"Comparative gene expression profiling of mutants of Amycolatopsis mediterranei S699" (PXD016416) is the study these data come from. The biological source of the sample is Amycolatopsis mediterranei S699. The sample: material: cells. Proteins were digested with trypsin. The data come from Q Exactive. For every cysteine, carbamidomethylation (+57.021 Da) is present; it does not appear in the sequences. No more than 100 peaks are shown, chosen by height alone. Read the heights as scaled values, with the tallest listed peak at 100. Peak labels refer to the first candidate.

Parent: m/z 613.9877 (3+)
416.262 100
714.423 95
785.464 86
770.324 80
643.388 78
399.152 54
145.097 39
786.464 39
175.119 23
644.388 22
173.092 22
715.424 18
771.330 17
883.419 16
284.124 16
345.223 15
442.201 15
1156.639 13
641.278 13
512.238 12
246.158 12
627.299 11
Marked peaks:
* 175.12 = y1 +R
* 246.16 = y2 +A
* 345.22 = y3 +V
* 416.26 = y4 +A
* 643.39 = y6 +NI
* 714.42 = y7 +A
* 785.46 = y8 +A
* 1156.64 = y11 +EEL
* 173.09 = b2 +AT
* 145.10 = a2
* 284.12 = internal PDA
* 399.15 = internal PDAD
* 512.24 = internal PDADL
* 641.28 = internal PDADLE
* 644.39 = y6+i
* 715.42 = y7+i
* 786.46 = y8+i
Best match: ATPDADLEELAANIAVAR (high, 99%)
PTMs: none; Elemental formula: C78H130N22O29; Calculated mass: 1838.9374 Da; Share of listed intensity explained: 83%; Cleavages seen: 9 of 17; Source protein: FO synthase (fbiC, A0A9R0P3F5); Location: 285-302; Species: Amycolatopsis mediterranei